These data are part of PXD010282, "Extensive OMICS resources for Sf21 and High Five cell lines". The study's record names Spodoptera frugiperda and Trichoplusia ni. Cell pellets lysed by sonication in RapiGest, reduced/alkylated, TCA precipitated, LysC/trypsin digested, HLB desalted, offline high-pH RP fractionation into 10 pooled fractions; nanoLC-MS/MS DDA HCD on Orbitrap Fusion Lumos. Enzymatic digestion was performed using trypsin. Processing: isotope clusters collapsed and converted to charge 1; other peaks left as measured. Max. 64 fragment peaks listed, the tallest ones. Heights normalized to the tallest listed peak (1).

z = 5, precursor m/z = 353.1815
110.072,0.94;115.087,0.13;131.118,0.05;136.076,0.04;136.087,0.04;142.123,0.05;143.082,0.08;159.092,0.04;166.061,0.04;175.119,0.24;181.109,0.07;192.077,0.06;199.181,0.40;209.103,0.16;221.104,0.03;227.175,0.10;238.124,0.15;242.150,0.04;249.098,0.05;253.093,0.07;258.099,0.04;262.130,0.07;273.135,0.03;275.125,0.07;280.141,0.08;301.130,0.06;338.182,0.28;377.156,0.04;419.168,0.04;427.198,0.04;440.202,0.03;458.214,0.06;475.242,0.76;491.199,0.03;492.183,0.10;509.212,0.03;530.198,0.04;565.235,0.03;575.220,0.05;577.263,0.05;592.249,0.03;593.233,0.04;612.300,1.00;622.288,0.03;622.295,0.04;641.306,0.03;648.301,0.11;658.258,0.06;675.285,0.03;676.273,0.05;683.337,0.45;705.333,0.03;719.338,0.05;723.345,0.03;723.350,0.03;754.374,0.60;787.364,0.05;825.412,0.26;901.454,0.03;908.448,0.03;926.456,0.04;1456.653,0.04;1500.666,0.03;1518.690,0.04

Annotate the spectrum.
{"175.119": "y(1) +R", "338.182": "y(2) +Y", "475.242": "y(3) +H", "238.124": "y(3)^2", "612.300": "y(4) +H", "683.337": "y(5) +A", "754.374": "y(6) +A", "825.412": "y(7) +A", "926.456": "y(8) +T", "427.198": "y(11)^3 +HDT", "227.175": "b(2) +LL", "458.214": "y(3)-NH3", "908.448": "y(8)-H2O", "1518.690": "y(13)-NH3", "199.181": "a(2)", "115.087": "internal-AA-CO", "143.082": "internal-AA", "181.109": "internal-AH-CO", "209.103": "internal-AH", "242.150": "internal-LQ", "253.093": "internal-HD", "273.135": "internal-HY-CO", "275.125": "internal-HH", "280.141": "internal-AAH", "301.130": "internal-HY", "509.212": "internal-QQHD", "110.072": "imm(H)", "136.076": "imm(Y)"}

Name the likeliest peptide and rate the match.
LLQQHDTTAAAHHYR, 0.99